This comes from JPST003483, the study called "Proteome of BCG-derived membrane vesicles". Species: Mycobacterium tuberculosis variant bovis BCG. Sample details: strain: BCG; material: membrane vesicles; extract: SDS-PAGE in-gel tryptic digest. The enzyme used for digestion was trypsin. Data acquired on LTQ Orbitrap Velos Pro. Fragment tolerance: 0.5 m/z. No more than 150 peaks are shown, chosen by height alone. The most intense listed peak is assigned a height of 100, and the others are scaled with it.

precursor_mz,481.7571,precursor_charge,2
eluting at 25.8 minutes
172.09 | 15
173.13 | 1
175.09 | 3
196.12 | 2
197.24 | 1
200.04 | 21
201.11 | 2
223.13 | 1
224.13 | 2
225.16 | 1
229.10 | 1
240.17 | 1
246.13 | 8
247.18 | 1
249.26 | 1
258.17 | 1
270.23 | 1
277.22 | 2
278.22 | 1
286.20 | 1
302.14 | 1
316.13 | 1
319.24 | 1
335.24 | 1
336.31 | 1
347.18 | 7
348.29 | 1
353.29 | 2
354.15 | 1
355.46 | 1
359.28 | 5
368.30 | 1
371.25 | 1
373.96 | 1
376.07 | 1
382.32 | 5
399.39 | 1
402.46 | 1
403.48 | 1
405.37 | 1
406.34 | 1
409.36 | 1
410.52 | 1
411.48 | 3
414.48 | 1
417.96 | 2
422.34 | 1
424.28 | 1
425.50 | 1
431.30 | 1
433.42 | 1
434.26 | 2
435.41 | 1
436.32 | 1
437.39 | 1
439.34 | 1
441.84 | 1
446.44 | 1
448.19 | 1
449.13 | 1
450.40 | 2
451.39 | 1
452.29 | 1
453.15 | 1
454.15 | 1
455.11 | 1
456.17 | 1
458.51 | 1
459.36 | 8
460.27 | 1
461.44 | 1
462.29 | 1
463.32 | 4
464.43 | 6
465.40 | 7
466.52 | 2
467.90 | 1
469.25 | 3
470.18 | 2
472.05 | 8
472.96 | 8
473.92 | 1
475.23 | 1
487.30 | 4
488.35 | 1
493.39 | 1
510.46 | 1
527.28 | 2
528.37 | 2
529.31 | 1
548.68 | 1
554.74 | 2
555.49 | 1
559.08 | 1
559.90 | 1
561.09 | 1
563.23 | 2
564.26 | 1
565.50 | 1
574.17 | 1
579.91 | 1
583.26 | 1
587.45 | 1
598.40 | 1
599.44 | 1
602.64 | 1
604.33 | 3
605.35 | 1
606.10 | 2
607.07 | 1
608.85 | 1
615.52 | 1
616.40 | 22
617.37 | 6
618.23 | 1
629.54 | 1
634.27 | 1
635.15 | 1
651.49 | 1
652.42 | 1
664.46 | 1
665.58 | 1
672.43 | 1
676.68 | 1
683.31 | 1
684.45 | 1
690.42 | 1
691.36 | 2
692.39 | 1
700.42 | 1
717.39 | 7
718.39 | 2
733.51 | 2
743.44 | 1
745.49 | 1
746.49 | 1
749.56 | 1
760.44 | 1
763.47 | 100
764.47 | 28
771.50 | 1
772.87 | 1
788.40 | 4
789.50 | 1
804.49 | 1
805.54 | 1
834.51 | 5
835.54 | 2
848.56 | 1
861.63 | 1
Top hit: [Carbamidomethyl]-AAFEQLAR
Posterior probability: 0.85
Could also be: none in contention
Chemical formula: C42H67N13O13 | Monoisotopic mass: 961.4981 Da | Precursor error: +1.6 ppm | Intensity explained: 64% | Backbone bonds with an ion: 7 of 7 | Protein: Transcriptional regulator MraZ (mraZ, P9WJN9) | Protein's organism: Mycobacterium tuberculosis
Peaks accounted for: {"172.09": "a2", "175.09": "y1", "200.04": "b2", "246.13": "y2", "347.18": "b3", "359.28": "y3", "382.32": "y6++", "472.96": "precursor-H2O++", "487.30": "y4", "488.35": "y4 isotope", "604.33": "b5", "605.35": "b5 isotope", "616.40": "y5", "617.37": "y5 isotope", "717.39": "b6", "718.39": "b6 isotope", "763.47": "y6", "764.47": "y6 isotope", "788.40": "b7", "789.50": "b7 isotope", "834.51": "y7", "835.54": "y7 isotope"}